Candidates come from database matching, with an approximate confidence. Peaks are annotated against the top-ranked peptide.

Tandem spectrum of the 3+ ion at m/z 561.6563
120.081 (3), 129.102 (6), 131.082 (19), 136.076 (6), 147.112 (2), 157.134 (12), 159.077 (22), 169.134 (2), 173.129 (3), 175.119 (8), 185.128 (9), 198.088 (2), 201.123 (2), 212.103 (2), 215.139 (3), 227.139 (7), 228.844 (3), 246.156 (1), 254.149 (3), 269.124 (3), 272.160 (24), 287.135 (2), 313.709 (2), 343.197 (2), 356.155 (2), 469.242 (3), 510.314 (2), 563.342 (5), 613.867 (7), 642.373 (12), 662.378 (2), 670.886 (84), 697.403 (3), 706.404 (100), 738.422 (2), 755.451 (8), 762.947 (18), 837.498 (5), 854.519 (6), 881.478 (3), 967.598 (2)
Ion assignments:
- y1, 175.119
- y5^2+, 313.709
- y6, 755.451
- y7, 854.519
- y8, 967.598
- y10^2+, 563.342
- y11^2+, 613.867
- y12^2+, 642.373
- y13^2+, 670.886
- y15^2+, 762.947
- b2, 159.077
- b3, 272.160
- b4, 343.197
- b15^2+, 706.404
- y4-NH3, 510.314
- y6-NH3, 738.422
- y7-NH3, 837.498
- y13-NH3^2+, 662.378
- b3-H2O, 254.149
- b15-H2O^2+, 697.403
- a2, 131.082
- AI-CO internal, 157.134
- AI internal, 185.128
- TI internal, 215.139
- AGGT internal, 287.135
First choice: SAIAGGTGTIVEVVRPR - 99%
Modified residues: none; Elemental formula: C72H127N23O23; Mass error: -0.3 ppm; Matched intensity: 88%; Backbone bonds with an ion: 12 of 16; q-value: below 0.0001; Protein match: Protein unc-33 (unc-33, Q01630); Residues: 408-424; Species: Caenorhabditis elegans; Order taken from the database: S1-A2, G8-T9, V13-R15

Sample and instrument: Derived from Caenorhabditis elegans. Sample details: material: whole animals, neuronal proteins labelled by TurboID; genotype: pan-neuronal pkc-1(A160E) gain of function; pan-neuronal TurboID; time: young adult; extract: streptavidin-enriched proteins, total peptides. The peptides come from proteins digested with trypsin. Measured on Q Exactive HF (HCD).